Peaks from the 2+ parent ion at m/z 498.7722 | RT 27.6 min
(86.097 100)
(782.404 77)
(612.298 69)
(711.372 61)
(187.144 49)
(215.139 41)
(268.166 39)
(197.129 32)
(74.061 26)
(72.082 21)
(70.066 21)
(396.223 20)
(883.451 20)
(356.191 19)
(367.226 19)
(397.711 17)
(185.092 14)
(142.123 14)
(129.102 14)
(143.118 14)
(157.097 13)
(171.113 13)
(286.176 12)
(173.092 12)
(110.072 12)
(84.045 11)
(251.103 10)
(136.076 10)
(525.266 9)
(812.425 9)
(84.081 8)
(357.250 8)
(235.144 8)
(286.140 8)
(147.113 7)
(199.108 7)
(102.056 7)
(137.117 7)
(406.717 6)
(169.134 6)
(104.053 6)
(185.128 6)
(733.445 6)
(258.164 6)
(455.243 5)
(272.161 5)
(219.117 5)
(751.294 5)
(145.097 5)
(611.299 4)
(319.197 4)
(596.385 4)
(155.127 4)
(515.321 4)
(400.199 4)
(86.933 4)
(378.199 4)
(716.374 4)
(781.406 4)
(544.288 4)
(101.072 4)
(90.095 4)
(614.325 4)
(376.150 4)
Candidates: {"ITAVSEPNR(+10)": "very high, 99%"}
Cleavages seen: 7 of 8
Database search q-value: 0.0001
Source protein: Glucosidase 2 subunit beta (GCS2beta, Q9VJD1)
Location: 511-519
Taxon: Drosophila melanogaster
Neutral mass: 995.530 Da
Fragment annotation: {"185.13": "y1", "396.22": "y3", "525.27": "y4", "612.30": "y5", "711.37": "y6", "356.19": "y6^2+", "782.40": "y7", "883.45": "y8", "215.14": "b2", "286.18": "b3", "197.13": "b2-18", "268.17": "b3-18", "187.14": "a2", "143.12": "int AV-28", "145.10": "int TA-28", "171.11": "int AV", "173.09": "int TA", "272.16": "int TAV", "70.07": "imm P", "72.08": "imm V", "74.06": "imm T", "84.05": "imm E-18", "86.10": "imm L/I", "102.06": "imm E"}

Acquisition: Sample: Drosophila melanogaster. The study asks how the E3 ubiquitin ligase Hakai contributes to the m6A mRNA methyltransferase complex in Drosophila S2R+ cells. Proteome analyses compared Hakai-depleted cells with lacZ dsRNA control cells using SILAC forward and reverse label swaps, and label-free proteomes were acquired for control knockdowns. Recorded for this sample: strain: S2R+; material: cells; silac mix: Hakai knockdown (heavy) vs lacZ control knockdown (light), forward. Digestion: trypsin. Fragmentation was carried out by HCD, with Q Exactive Plus as the instrument.